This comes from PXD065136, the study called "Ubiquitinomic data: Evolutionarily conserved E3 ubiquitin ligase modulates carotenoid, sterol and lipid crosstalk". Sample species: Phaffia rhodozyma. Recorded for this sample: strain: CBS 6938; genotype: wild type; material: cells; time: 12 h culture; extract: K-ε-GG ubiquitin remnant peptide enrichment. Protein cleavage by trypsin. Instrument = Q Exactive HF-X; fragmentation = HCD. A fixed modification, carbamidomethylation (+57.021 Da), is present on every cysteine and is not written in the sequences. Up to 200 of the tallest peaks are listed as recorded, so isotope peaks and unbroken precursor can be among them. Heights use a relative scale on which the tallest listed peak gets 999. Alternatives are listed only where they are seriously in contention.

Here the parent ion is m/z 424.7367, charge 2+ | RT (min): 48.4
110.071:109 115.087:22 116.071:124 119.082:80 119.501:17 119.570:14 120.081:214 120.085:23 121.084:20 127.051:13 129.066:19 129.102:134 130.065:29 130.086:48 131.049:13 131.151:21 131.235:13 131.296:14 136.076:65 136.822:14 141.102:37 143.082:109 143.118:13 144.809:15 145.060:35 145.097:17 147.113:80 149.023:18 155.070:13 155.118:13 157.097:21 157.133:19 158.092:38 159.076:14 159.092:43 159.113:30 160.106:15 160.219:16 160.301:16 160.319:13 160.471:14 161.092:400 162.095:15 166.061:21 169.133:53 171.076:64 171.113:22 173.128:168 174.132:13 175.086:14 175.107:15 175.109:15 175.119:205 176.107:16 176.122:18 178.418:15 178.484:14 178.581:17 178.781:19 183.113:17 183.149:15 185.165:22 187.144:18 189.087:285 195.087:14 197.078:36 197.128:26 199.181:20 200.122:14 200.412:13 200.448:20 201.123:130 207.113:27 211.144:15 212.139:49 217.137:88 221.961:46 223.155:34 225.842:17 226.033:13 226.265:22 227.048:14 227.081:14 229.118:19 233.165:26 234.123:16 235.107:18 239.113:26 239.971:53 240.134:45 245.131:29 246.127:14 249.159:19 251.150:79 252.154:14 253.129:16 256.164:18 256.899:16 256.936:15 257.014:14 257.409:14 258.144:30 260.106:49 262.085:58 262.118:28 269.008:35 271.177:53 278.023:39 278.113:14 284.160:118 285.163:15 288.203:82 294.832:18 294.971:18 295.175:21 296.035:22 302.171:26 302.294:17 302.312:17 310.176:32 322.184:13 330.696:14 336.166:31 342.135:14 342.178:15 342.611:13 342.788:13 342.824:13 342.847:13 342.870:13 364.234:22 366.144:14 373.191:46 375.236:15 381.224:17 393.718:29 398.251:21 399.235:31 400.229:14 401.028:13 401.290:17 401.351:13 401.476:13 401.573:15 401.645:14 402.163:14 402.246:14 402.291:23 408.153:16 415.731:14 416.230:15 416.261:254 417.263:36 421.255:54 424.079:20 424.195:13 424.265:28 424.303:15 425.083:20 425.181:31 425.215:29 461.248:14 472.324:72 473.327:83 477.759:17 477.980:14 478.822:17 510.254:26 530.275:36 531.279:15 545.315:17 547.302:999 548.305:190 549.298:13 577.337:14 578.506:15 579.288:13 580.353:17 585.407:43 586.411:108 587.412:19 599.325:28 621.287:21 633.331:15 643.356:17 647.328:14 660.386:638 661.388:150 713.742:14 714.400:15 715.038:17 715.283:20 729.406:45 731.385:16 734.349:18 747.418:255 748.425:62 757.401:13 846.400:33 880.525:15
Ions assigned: 158.092: y1-NH3, 161.092: a2, 162.095: a2 iso1, 171.076: b2-H2O, 173.128: int(SI-CO), 174.132: int(SI-CO) iso1, 175.119: y1, 176.122: y1 iso1, 183.113: int(SI-H2O), 189.087: b2, 201.123: int(SI), 217.137: int(IM-CO), 245.131: int(IM), 260.106: int(MQ), 271.177: y2-NH3, 284.160: b3-H2O, 285.163: b3-H2O iso1, 288.203: y2, 302.171: b3, 322.184: y5-NH3++, 330.696: y5++, 373.191: int(IMQ), 398.251: y3-H2O, 399.235: y3-NH3, 415.731: precursor-H2O++, 416.230: precursor-H2O++ iso1, 416.261: y3, 417.263: y3 iso1, 530.275: y4-NH3, 531.279: y4-NH3 iso1, 547.302: y4, 548.305: y4 iso1, 643.356: y5-NH3, 660.386: y5, 661.388: y5 iso1, 729.406: y6-H2O, 747.418: y6, 748.425: y6 iso1
Proposed sequence: TSIMQLR
Confidence in the match: secure
Formula: C35H65N11O11S | Error: +0.3 ppm | Explained intensity: 52% | Bonds covered: 6 of 6 | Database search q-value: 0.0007 | Source protein: mRNA cleavage and polyadenylation factor I complex, subunit RNA15 (A0A0F7SMP6) | Position in protein: 331-337 | Protein's organism: Phaffia rhodozyma | Precursor neutral mass: 847.459 Da